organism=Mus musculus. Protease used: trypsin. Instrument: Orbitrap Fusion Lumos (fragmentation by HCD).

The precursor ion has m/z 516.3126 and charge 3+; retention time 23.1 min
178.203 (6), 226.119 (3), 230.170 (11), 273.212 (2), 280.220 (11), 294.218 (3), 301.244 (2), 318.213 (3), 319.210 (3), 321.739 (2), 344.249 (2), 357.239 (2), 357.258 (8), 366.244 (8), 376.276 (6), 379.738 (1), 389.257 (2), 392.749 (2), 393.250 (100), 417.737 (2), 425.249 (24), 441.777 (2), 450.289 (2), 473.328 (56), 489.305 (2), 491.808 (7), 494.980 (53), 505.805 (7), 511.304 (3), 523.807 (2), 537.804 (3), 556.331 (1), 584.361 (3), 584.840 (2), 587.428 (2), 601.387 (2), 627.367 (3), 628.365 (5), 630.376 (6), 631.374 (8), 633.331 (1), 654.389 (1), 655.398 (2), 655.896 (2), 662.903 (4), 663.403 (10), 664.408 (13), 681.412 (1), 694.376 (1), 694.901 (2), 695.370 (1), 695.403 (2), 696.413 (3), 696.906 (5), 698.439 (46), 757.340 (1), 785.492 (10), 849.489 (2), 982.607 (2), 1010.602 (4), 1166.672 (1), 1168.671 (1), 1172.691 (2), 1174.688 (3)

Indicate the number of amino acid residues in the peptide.
It contains 7 residues.

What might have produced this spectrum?
(tmt)-K(tmt)M(ox)DPQPK(tmt), 0.99

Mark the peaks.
{"y1": 376.276, "y2": 473.328, "y3": 601.387, "y4": 698.439, "b1": 587.428, "b1++": 294.218, "b3": 849.489, "b3++": 425.249, "b5++": 537.804, "y3-NH3": 584.361, "y4-NH3": 681.412, "b3-CH4SO": 785.492, "b5-CH4SO": 1010.602, "prec-CH4SO+++": 494.980, "tag ion": 230.170}

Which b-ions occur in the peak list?
b1, b3 and b5.

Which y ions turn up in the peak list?
y1, y2, y3 and y4.

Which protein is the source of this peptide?
Macrophage mannose receptor 1 (Mrc1, Q61830), residues 1377 to 1383.